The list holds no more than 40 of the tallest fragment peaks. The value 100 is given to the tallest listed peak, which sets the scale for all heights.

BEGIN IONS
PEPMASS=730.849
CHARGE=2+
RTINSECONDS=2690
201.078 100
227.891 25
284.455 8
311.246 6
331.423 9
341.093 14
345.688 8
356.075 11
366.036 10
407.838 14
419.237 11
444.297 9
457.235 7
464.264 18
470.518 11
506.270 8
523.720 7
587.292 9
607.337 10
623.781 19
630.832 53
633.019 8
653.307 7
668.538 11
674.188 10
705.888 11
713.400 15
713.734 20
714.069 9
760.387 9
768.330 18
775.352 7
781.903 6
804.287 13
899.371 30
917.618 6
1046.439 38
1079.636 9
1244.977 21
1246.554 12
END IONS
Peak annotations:
419.237,y3 +PFR
506.270,y4 +S
653.307,y5 +M(ox)
768.330,y6 +D
899.371,y7 +M
1046.439,y8 +F
523.720,y8^2
1246.554,y10 +SL
623.781,y10^2
Putative IDs:
1) TLSLFMDM(ox)SPFR (confident)
PTMs: oxidation on M8; Elemental formula: C65H101N15O19S2; Monoisotopic mass: 1459.6840 Da; Matched intensity: 24%; Bond coverage: 7 of 11; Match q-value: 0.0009

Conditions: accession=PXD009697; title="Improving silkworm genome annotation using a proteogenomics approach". Sample from Bombyx mori. Protease: trypsin. Data were collected on LTQ Orbitrap.